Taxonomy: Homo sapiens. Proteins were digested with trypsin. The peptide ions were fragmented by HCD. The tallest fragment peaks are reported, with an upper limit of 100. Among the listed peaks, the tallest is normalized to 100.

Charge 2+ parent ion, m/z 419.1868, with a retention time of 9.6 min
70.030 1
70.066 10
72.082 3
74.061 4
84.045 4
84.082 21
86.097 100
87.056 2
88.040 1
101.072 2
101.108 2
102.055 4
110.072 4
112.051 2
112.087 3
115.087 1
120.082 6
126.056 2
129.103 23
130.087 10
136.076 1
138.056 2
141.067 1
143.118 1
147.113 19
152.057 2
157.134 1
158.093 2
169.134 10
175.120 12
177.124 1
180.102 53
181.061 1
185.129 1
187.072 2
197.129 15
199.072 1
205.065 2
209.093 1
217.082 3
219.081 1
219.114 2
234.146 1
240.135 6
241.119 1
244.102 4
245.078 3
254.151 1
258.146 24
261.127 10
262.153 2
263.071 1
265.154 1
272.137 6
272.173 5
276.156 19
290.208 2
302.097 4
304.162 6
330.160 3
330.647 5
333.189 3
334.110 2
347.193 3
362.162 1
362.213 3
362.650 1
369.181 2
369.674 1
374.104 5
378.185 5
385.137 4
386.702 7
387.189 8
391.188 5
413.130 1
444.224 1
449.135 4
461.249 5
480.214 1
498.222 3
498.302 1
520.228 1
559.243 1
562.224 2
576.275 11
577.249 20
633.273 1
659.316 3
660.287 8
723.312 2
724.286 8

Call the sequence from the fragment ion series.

Precursor neutral mass is 836.359 Da (m/z 419.1868, charge state 2+).

y-ion ladder, read starting at the C-terminus, from H2O plus a proton (19.018):
y1 147.113: +128.095 = K
y2 276.156: +129.043 = E
y3 391.188: +115.032 = D
y4 520.228: +129.040 = E
y5 577.249: +57.021 = G
y6 724.286: +147.037 = M(+15.99)
From: last y ion; to: whole peptide (MH+); difference: 113.08 = L/I

From the N-terminus, the b series, with one proton (1.007) as its origin:
b2 261.127: +260.120 = possibly L/I + M(+15.99), or P + Y (order not shown)
b 562.224: +301.097 = possibly D + W (order not shown)
Subtracting water and the last b ion from MH+: 257.13 = possibly A + W, or E + K, or R + T (order not shown)

So the match is LM(ox)GEDEK, and its mass works out to 836.359 Da. The masses do not tell L from I, so that choice is not read from the ladders.

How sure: confident
Explained peaks:
* 147.113 = y1
* 276.156 = y2
* 391.188 = y3
* 520.228 = y4
* 577.249 = y5
* 724.286 = y6
* 362.650 = y6 2+
* 261.127 = b2
* 562.224 = b5
* 129.103 = y1-H2O
* 130.087 = y1-NH3
* 258.146 = y2-H2O
* 559.243 = y5-H2O
* 660.287 = y6-CH4SO
* 330.647 = y6-CH4SO 2+
* 197.129 = b2-CH4SO
* 254.151 = b3-CH4SO
* 498.222 = b5-CH4SO
* 387.189 = precursor-CH4SO 2+
* 302.097 = internal GED
* 334.110 = internal M(ox)GE
* 449.135 = internal M(ox)GED
* 84.045 = immonium E-H2O
* 84.082 = immonium K-NH3
* 86.097 = immonium L/I
* 88.040 = immonium D
* 101.108 = immonium K
* 102.055 = immonium E